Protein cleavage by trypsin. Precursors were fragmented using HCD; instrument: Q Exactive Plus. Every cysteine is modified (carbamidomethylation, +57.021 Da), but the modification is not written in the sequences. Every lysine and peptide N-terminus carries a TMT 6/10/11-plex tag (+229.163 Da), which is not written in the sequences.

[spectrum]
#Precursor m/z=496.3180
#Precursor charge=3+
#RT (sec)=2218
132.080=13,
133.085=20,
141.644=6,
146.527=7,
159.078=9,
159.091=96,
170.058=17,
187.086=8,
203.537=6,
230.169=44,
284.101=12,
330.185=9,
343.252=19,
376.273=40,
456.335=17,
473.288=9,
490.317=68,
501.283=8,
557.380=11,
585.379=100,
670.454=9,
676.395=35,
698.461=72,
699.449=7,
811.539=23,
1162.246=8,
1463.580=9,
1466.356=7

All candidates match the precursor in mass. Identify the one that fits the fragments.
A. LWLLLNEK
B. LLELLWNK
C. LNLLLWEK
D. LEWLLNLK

Option B: LLELLWNK.

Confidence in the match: 0.99
Peak labels: 159.09 is W immonium, 230.17 is intact tag, 330.19 is y3-17^2, 343.25 is b1, 376.27 is y1, 456.34 is b2, 473.29 is y2-17, 490.32 is y2, 557.38 is a3, 585.38 is b3, 676.40 is y3, 698.46 is b4, 811.54 is b5